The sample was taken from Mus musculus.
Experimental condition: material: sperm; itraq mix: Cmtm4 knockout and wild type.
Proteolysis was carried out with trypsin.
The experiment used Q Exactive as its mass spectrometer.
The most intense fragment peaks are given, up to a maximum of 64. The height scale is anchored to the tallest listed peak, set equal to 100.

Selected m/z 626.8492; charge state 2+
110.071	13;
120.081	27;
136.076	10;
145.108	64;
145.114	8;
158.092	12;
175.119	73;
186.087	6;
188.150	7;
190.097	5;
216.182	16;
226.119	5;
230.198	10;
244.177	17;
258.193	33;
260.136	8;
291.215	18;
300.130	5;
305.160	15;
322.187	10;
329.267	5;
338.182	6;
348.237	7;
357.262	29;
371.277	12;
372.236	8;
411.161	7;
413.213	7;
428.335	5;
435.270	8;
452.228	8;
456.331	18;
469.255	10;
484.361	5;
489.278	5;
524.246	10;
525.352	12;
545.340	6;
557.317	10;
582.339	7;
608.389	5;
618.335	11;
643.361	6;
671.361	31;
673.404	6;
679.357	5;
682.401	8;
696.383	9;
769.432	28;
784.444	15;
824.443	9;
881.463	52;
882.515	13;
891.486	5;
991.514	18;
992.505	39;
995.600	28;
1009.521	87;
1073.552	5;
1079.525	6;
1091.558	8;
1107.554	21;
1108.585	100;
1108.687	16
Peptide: (itraq4)-VQGQNLFFR, 99%
Modified residues: an iTRAQ 4-plex tag on the N-terminus | Monoisotopic mass: 1251.6846 Da | Precursor mass error: -0.6 ppm | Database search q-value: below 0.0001 | Protein match: Putative protein-lysine deacylase ABHD14B (Abhd14b, Q8VCR7) | Protein positions: 13-21 | Neutral mass: 1251.684 Da | Stretches of unproven order: none
Annotation: 175.119: y1, 322.187: y2, 469.255: y3, 582.339: y4, 696.383: y5, 824.443: y6, 881.463: y7, 1009.521: y8, 244.177: b1, 372.236: b2, 557.317: b4, 671.361: b5, 784.444: b6, 158.092: y1-NH3, 305.160: y2-NH3, 452.228: y3-NH3, 679.357: y5-NH3, 216.182: a1, 643.361: a5, 618.335: parent-NH3 2+, 186.087: QG internal, 300.130: GQN internal, 413.213: GQNL internal, 120.081: imm(F), 145.108: tag ion